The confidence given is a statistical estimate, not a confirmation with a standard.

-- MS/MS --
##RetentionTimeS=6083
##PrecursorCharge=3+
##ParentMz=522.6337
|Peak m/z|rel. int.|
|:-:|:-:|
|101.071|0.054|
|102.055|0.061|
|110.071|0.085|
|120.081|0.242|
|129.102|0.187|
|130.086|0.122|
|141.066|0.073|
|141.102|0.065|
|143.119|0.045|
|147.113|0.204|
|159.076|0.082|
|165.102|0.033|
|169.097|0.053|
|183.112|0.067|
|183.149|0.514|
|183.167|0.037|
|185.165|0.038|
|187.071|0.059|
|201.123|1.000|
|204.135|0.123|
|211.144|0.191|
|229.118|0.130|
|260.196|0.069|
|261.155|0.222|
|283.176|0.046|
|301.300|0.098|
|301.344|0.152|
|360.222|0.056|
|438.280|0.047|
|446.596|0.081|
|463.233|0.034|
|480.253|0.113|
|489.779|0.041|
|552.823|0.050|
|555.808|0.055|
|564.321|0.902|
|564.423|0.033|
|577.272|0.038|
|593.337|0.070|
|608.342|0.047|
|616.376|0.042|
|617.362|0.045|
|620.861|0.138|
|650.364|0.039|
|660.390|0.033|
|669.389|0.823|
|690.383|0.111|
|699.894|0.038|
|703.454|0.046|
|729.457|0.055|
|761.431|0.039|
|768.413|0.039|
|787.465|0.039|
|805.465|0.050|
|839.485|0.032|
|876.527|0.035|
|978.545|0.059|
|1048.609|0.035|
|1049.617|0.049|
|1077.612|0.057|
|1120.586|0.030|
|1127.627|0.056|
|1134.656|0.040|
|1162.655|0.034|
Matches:
#1 DLPLPRLALNCVGGK, probability 99%
Precursor mass error: +2.1 ppm
Matched intensity: 65%
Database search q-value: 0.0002
Precursor neutral mass: 1564.879 Da
Residues whose order the peaks leave open: D1-L2, P5-A8
Fragment assignments: {"147.113": "y1", "204.135": "y2", "261.155": "y3", "360.222": "y4", "463.233": "y5", "577.272": "y6", "1127.627": "y11", "564.321": "y11++", "620.861": "y12++", "669.389": "y13++", "446.596": "y13+++", "229.118": "b2", "876.527": "b8", "129.102": "y1-H2O", "130.086": "y1-NH3", "555.808": "y11-NH3++", "201.123": "a2", "183.149": "internal LP-CO", "211.144": "internal LP", "438.280": "internal PRLA"}
Likely interfering peptide: AVTHAIPALQPIVHDLFVLRGTNK/5 at m/z 522.90, with b5 480.253, b6 593.337, b8 761.431, y10 1162.655

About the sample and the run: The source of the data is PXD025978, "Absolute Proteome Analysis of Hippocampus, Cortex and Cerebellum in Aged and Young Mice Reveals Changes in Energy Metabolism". The sample was prepared from Mus musculus. Recorded for this sample: strain: C57BL/10J; extract: SDS lysate, MED FASP LysC and trypsin digest. enzyme=trypsin. Note that the data were acquired on Q Exactive HF with HCD fragmentation.